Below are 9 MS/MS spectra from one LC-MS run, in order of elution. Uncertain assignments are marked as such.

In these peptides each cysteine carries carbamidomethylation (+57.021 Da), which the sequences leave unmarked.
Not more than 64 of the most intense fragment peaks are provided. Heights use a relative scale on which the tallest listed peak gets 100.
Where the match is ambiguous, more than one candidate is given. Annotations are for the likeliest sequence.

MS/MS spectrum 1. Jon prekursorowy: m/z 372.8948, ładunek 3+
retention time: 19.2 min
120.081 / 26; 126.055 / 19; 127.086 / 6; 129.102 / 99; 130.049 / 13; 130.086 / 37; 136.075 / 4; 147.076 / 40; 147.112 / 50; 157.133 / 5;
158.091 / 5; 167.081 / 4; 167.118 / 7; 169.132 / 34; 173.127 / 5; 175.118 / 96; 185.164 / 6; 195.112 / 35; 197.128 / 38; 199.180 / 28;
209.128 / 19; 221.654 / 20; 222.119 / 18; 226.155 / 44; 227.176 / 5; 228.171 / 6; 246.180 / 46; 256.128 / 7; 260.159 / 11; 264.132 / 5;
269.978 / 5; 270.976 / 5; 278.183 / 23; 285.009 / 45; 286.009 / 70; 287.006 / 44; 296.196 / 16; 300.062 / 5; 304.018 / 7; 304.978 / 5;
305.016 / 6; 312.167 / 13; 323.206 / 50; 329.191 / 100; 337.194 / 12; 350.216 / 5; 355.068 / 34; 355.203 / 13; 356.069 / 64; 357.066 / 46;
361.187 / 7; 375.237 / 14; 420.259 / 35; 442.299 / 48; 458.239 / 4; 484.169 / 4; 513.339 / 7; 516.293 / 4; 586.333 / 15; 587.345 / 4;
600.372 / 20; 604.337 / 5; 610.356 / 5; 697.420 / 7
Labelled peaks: 147.112 y1 +K, 246.180 y2 +V, 173.127 y3 2+ +V, 442.299 y4 +P, 221.654 y4 2+, 513.339 y5 +A, 600.372 y6 +S, 697.420 y7 +P, 226.155 b2 +KP, 323.206 b3 +P, 420.259 b4 +P, 604.337 b6 +PS, 129.102 y1-H2O, 130.086 y1-NH3, 228.171 y2-H2O, 209.128 b2-NH3, 586.333 b6-H2O, 329.191 b7-H2O 2+, 256.128 internal-PSA, 296.196 internal-PVV
Leading candidate: KPPPPSAPVVK, 0.99
Mass error: -6.9 ppm | Organism: Mus musculus | Precursor neutral mass: 1115.663 Da | Residues whose order the peaks leave open: K1-P2

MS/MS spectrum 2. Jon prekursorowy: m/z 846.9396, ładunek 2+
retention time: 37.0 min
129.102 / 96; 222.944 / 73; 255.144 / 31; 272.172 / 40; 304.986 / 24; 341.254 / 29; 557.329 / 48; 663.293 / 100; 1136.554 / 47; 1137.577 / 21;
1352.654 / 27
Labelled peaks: 663.293 y5, 1136.554 y9, 341.254 b3 +KLV, 557.329 b5 +TD, 129.102 y1-H2O
Leading candidate: KLVTDPTFKPCQMK, 0.60
Precursor neutral mass: 1691.865 Da

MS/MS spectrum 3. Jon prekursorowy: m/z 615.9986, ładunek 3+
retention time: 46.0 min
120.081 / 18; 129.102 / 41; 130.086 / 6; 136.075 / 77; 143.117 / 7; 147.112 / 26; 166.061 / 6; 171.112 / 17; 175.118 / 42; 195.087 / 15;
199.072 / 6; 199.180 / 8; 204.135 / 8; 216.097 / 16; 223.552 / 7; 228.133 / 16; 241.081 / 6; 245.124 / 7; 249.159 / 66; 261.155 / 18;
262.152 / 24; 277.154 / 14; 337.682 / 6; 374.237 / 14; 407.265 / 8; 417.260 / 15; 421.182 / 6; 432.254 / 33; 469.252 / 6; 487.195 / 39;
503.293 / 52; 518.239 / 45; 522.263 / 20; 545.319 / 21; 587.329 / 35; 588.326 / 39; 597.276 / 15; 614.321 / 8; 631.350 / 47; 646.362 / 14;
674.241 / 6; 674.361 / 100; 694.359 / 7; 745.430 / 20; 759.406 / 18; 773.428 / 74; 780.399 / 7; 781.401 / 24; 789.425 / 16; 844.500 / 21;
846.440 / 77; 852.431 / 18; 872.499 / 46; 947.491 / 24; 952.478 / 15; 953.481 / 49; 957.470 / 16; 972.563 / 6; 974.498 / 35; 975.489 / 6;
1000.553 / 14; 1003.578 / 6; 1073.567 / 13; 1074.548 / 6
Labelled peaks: 175.118 y1 +R, 262.152 y2 +S, 432.254 y4 +AV, 503.293 y5 +A, 631.350 y6 +Q, 759.406 y7 +Q, 846.440 y8 +S, 974.498 y9 +Q, 1073.567 y10 +V, 417.260 b3 +RFI, 545.319 b4 +Q, 674.361 b5 +E, 337.682 b5 2+, 773.428 b6 +V, 872.499 b7 +V, 1000.553 b8 +Q, 245.124 y2-NH3, 614.321 y6-NH3, 957.470 y9-NH3, 646.362 a5, 745.430 a6, 844.500 a7, 972.563 a8, 143.117 internal-AV-CO, 171.112 internal-AV, 216.097 internal-QS, 228.133 internal-VQ, 120.081 imm(F)
Leading candidate: RFIQEVVQSQQAAVSR, 0.99
Mass error: -6.3 ppm | Organism: Mus musculus | Precursor neutral mass: 1844.974 Da | Residues whose order the peaks leave open: R1-I3, A13-V14

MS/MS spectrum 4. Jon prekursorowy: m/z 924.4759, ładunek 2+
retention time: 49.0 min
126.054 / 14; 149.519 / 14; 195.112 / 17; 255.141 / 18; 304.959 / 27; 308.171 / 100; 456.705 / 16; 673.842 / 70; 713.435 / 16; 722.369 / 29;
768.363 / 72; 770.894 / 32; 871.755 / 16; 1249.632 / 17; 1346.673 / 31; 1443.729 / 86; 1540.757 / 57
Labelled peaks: 1249.632 y12, 1346.673 y13 +P, 673.842 y13 2+, 1443.729 y14 +P, 722.369 y14 2+, 770.894 y15 2+ +P, 308.171 b3 +LGH, 255.141 y2-NH3, 195.112 internal-PP
Leading candidate: LGHPPPPGASGVYQAFPR, 0.60
Precursor neutral mass: 1846.937 Da

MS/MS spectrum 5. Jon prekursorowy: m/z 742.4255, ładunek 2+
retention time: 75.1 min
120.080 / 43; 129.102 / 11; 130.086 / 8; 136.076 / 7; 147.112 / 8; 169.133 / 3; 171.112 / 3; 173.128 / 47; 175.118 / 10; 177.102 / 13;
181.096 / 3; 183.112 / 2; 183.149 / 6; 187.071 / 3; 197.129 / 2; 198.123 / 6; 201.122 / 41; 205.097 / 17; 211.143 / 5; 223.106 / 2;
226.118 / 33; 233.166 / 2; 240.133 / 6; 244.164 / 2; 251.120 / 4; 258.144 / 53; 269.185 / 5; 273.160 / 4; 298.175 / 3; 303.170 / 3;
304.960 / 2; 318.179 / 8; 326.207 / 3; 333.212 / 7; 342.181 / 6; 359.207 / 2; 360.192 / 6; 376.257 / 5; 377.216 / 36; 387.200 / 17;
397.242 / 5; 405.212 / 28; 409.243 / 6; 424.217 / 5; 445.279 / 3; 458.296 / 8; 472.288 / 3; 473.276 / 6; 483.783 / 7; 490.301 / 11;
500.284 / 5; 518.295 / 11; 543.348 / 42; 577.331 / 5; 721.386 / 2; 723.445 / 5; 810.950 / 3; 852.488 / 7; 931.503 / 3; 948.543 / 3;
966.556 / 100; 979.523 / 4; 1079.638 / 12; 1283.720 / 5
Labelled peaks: 147.112 y1 +K, 333.212 y3 +SV, 543.348 y5 +PL, 966.556 y9, 483.783 y9 2+, 1079.638 y10 +L, 1283.720 y12 +GF, 201.122 b2 +SL, 258.144 b3 +G, 405.212 b4 +F, 518.295 b5 +L, 129.102 y1-H2O, 130.086 y1-NH3, 948.543 y9-H2O, 183.112 b2-H2O, 240.133 b3-H2O, 387.200 b4-H2O, 500.284 b5-H2O, 173.128 a2, 377.216 a4, 490.301 a5, 171.112 internal-LG, 177.102 internal-GF-CO, 183.149 internal-LP-CO, 198.123 internal-PQ-CO, 205.097 internal-GF, 211.143 internal-LP, 226.118 internal-PQ, 298.175 internal-PLS, 318.179 internal-LGF, 397.242 internal-PLSV, 409.243 internal-PTPL, 424.217 internal-PQPT, 120.080 imm(F)
Leading candidate: SLGFLPQPTPLSVK, 0.99
Mass error: -5.5 ppm | Organism: Mus musculus | Precursor neutral mass: 1482.836 Da | Residues whose order the peaks leave open: S1-L2, P6-T9, P10-L11, S12-V13

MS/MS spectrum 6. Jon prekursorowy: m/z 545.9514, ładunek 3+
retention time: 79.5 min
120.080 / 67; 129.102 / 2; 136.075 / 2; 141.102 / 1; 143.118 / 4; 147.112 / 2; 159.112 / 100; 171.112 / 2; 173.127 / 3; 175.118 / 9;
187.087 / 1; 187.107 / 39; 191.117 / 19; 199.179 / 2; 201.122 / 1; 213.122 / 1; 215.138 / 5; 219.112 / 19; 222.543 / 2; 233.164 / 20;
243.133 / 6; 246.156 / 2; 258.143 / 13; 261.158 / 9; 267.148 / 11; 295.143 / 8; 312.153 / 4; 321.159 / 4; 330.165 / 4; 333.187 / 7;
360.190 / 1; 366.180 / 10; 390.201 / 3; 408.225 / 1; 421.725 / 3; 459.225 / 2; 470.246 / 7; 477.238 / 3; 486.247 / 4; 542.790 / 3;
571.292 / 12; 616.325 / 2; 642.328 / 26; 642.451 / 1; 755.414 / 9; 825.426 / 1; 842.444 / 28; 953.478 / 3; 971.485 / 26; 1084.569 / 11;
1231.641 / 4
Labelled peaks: 175.118 y1 +R, 246.156 y2 +A, 333.187 y3 +S, 470.246 y4 +H, 571.292 y5 +T, 642.328 y6 +A, 755.414 y7 +I, 842.444 y8 +S, 421.725 y8 2+, 971.485 y9 +E, 486.247 y9 2+, 1084.569 y10 +L, 542.790 y10 2+, 1231.641 y11 +F, 616.325 y11 2+, 187.107 b2 +SV, 258.143 b3 +A, 953.478 y9-H2O, 477.238 y9-H2O 2+, 159.112 a2, 143.118 internal-VA-CO, 171.112 internal-VA, 173.127 internal-SI-CO, 191.117 internal-AF-CO, 201.122 internal-SI, 215.138 internal-LE-CO, 219.112 internal-AF, 233.164 internal-FL-CO, 243.133 internal-LE, 261.158 internal-FL, 267.148 internal-FF-CO, 295.143 internal-FF, 312.153 internal-LES-H2O, 330.165 internal-LES, 366.180 internal-AFF, 390.201 internal-FLE, 408.225 internal-FFL, 120.080 imm(F)
Leading candidate: SVAFFLESIATHSAR, 0.99
Mass error: -5.7 ppm | Organism: Mus musculus | Precursor neutral mass: 1634.832 Da | Residues whose order the peaks leave open: S1-V2

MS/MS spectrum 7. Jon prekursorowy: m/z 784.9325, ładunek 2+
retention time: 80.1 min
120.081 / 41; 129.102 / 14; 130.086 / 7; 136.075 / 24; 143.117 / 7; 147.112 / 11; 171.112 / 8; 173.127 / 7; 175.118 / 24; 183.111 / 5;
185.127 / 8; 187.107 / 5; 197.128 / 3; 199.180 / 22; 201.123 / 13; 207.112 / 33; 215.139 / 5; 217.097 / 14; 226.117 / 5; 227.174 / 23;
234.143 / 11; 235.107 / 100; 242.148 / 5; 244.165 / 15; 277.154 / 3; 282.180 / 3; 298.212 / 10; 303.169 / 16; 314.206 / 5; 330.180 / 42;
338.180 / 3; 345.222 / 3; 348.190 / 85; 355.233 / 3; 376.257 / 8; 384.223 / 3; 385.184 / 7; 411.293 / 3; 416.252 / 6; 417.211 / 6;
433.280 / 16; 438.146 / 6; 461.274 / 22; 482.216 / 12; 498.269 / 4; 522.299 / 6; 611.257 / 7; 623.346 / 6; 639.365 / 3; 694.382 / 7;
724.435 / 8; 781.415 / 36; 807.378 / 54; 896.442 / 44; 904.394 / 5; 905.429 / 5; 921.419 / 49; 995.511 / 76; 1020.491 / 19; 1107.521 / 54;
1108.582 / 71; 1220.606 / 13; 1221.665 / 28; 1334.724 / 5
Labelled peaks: 175.118 y1 +R, 338.180 y2 +Y, 522.299 y4 +AL, 623.346 y5 +T, 694.382 y6 +A, 781.415 y7 +S, 896.442 y8 +D, 995.511 y9 +V, 1108.582 y10 +I, 1221.665 y11 +L, 235.107 b2 +YA, 348.190 b3 +L, 461.274 b4 +L, 217.097 b2-H2O, 330.180 b3-H2O, 207.112 a2, 433.280 a4, 185.127 internal-AL, 199.180 internal-LL-CO, 227.174 internal-LL, 277.154 internal-LY, 298.212 internal-ALL, 411.293 internal-ALLI, 136.075 imm(Y)
Leading candidate: YALLIVDSATALYR, 0.99
Mass error: -6.7 ppm | Organism: Mus musculus | Precursor neutral mass: 1567.850 Da | Residues whose order the peaks leave open: Y1-A2, A11-L12

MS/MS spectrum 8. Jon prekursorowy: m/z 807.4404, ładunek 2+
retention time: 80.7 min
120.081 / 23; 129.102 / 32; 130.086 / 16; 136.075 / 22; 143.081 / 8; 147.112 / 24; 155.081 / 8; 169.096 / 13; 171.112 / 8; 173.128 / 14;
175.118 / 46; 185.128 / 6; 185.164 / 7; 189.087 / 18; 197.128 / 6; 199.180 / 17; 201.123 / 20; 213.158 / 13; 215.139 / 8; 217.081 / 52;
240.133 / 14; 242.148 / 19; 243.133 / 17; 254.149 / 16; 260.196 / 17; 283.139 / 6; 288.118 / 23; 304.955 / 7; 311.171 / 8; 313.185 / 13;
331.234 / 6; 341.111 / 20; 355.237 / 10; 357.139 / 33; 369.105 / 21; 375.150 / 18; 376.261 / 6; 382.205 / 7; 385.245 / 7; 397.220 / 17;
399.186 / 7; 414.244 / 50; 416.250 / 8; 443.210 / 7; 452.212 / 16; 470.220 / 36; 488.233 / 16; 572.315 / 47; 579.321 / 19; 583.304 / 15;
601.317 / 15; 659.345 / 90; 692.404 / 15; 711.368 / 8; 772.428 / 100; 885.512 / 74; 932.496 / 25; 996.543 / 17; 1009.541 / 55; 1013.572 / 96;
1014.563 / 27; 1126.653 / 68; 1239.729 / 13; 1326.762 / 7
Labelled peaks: 175.118 y1 +R, 414.244 y4 +PAA, 572.315 y6 +GT, 659.345 y7 +S, 772.428 y8 +L, 885.512 y9 +L, 1013.572 y10 +Q, 1126.653 y11 +L, 1239.729 y12 +L, 1326.762 y13 +S, 217.081 b2 +SE, 288.118 b3 +A, 375.150 b4 +S, 488.233 b5 +L, 601.317 b6 +L, 397.220 y4-NH3, 996.543 y10-NH3, 357.139 b4-H2O, 470.220 b5-H2O, 583.304 b6-H2O, 711.368 b7-H2O, 189.087 a2, 143.081 internal-AA, 169.096 internal-PA, 173.128 internal-SL-CO, 201.123 internal-SL, 240.133 internal-PAA, 242.148 internal-LQ, 385.245 internal-ASLL
Leading candidate: SEASLLQLLSGTPAAR, 0.99
Mass error: -7.5 ppm | Organism: Mus musculus | Precursor neutral mass: 1612.866 Da | Residues whose order the peaks leave open: S1-E2, G11-T12, P13-A15

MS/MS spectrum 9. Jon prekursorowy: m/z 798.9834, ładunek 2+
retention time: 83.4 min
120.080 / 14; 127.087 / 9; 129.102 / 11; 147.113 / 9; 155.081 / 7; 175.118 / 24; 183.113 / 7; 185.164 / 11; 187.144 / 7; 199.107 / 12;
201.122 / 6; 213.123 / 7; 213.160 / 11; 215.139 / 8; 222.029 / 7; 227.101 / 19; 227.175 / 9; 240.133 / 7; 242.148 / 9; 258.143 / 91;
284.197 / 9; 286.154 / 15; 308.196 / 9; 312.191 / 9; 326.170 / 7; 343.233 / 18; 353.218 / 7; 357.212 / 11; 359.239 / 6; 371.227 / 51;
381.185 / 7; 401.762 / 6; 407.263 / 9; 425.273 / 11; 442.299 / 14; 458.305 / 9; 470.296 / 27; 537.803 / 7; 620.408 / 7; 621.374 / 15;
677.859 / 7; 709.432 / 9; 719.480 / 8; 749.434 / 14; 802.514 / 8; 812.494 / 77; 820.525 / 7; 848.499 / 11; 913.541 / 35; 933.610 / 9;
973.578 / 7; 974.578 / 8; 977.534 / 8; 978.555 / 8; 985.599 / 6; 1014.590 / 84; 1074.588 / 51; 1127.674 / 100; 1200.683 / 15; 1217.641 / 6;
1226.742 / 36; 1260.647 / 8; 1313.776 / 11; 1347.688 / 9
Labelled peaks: 175.118 y1 +R, 812.494 y8, 913.541 y9 +T, 1014.590 y10 +T, 1127.674 y11 +L, 1226.742 y12 +V, 258.143 b3 +SGL, 371.227 b4 +L, 470.296 b5 +V, 240.133 b3-H2O, 353.218 b4-H2O, 343.233 a4, 442.299 a5, 185.164 internal-LV-CO, 187.144 internal-LT-CO, 199.107 internal-TP, 213.160 internal-LV, 215.139 internal-LT, 227.175 internal-LL, 284.197 internal-GLL, 312.191 internal-TPL, 357.212 internal-ATLA
Leading candidate: SGLLVLTTPLATLAAR, 0.90
Mass error: -5.5 ppm | Organism: Mus musculus | Precursor neutral mass: 1595.952 Da | Residues whose order the peaks leave open: S1-L3, P9-A15

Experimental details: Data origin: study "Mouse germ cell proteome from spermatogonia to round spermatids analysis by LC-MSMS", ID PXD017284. The sample originates from Mus musculus. Lysis in urea/thiourea/SDS buffer, DTT reduction, IAM alkylation, trypsin digestion; high-pH reversed-phase fractionation into five fractions; Ultimate 3000 nanoLC with Q Exactive HF data-dependent MS/MS. Experimental condition: material: male germ cells; fraction: fraction 5. Protein digestion was performed with trypsin. Measured on Q Exactive HF (HCD).